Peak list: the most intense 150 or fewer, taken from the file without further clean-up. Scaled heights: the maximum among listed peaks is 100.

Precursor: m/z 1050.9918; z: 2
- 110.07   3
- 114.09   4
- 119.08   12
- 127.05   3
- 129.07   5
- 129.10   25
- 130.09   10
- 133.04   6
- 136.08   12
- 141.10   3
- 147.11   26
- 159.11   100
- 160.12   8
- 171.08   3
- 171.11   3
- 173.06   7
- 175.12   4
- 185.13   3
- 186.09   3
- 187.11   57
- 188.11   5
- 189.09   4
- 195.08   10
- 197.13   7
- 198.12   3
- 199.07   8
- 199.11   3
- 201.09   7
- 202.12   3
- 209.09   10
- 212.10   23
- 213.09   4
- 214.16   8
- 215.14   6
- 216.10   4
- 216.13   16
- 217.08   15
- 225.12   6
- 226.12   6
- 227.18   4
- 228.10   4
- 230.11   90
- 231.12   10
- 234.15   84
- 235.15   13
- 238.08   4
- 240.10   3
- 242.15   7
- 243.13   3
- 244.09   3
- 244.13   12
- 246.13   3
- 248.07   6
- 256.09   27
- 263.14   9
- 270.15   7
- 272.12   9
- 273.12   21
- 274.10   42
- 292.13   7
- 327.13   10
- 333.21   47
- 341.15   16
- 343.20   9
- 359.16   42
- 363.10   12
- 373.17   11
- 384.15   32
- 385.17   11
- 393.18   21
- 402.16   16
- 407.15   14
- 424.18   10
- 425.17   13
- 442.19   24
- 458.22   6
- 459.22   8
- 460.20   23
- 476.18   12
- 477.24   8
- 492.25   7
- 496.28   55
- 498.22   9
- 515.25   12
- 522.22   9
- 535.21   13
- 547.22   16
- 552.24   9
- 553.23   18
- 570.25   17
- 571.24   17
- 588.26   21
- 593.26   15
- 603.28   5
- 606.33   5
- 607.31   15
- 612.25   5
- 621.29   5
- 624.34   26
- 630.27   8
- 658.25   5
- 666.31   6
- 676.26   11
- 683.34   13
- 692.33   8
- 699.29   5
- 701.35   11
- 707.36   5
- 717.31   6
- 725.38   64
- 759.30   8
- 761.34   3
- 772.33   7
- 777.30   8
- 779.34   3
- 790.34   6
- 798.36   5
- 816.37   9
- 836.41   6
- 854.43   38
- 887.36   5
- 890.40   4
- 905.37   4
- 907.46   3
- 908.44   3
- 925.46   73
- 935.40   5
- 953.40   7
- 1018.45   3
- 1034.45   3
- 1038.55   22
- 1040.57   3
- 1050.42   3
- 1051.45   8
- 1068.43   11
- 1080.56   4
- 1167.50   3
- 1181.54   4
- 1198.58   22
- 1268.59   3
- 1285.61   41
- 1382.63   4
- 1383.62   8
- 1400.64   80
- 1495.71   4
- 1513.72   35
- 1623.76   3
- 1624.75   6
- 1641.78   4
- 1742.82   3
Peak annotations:
| m/z | ion |
|---|---|
| 147.11 | y1 |
| 234.15 | y2 |
| 333.21 | y3 |
| 496.28 | y4 |
| 624.34 | y5 |
| 725.38 | y6 |
| 854.43 | y7 |
| 925.46 | y8 |
| 1038.55 | y9 |
| 1198.58 | y10 |
| 1285.61 | y11 |
| 1400.64 | y12 |
| 1513.72 | y13 |
| 1641.78 | y14 |
| 1742.82 | y15 |
| 187.11 | b2 |
| 244.13 | b3 |
| 359.16 | b4 |
| 460.20 | b5 |
| 588.26 | b6 |
| 701.35 | b7 |
| 816.37 | b8 |
| 129.10 | y1-H2O |
| 130.09 | y1-NH3 |
| 606.33 | y5-H2O |
| 607.31 | y5-NH3 |
| 836.41 | y7-H2O |
| 907.46 | y8-H2O |
| 908.44 | y8-NH3 |
| 1268.59 | y11-NH3 |
| 1382.63 | y12-H2O |
| 1383.62 | y12-NH3 |
| 1495.71 | y13-H2O |
| 1623.76 | y14-H2O |
| 1624.75 | y14-NH3 |
| 226.12 | b3-H2O |
| 341.15 | b4-H2O |
| 442.19 | b5-H2O |
| 570.25 | b6-H2O |
| 683.34 | b7-H2O |
| 798.36 | b8-H2O |
| 159.11 | a2 |
| 216.13 | a3 |
| 173.06 | internal GD |
| 185.13 | internal IA |
| 189.09 | internal DT-CO |
| 199.07 | internal DT-H2O |
| 201.09 | internal AE |
| 202.12 | internal TQ-CO |
| 212.10 | internal TQ-H2O |
| 214.16 | internal QI-CO |
| 217.08 | internal DT |
| 230.11 | internal TQ |
| 235.15 | internal YV-CO |
| 242.15 | internal QI |
| 248.07 | internal SC(+57.02) |
| 256.09 | internal GDT-H2O |
| 263.14 | internal YV |
| 272.12 | internal VGD |
| 274.10 | internal GDT |
| 292.13 | internal QY |
| 343.20 | internal TQI |
| 363.10 | internal DSC(+57.02) |
| 373.17 | internal VGDT |
| 393.18 | internal TQY |
| 402.16 | internal GDTQ |
| 458.22 | internal DTQI |
| 476.18 | internal IDSC(+57.02) |
| 492.25 | internal TQYV |
| 522.22 | internal ETQY |
| 133.04 | imm(C(cam)) |
| 136.08 | imm(Y) |
| 160.12 | a2 13C |
| 188.11 | b2 13C |
| 231.12 | internal TQ 13C |
Sequence: SVGDTQIDSC(+57.02)IAETQYVSK - 99%
Modified residues: carbamidomethylation on C10
Formula: C87H141N23O35S
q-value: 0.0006
Order taken from the database: S1-V2

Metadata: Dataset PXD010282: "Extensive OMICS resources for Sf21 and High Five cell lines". The study covers Spodoptera frugiperda and Trichoplusia ni. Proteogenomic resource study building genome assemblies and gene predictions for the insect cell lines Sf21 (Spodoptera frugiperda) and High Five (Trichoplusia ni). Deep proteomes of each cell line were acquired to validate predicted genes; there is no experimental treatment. Sample details: strain: Sf21; material: cells; extract: tryptic peptides, high pH reversed-phase prefractionated; method: MaxQuant Andromeda peak list, HCD FTMS. Digestion was done with trypsin. Where isotope peaks gave a fragment's charge, it was converted to its singly charged m/z.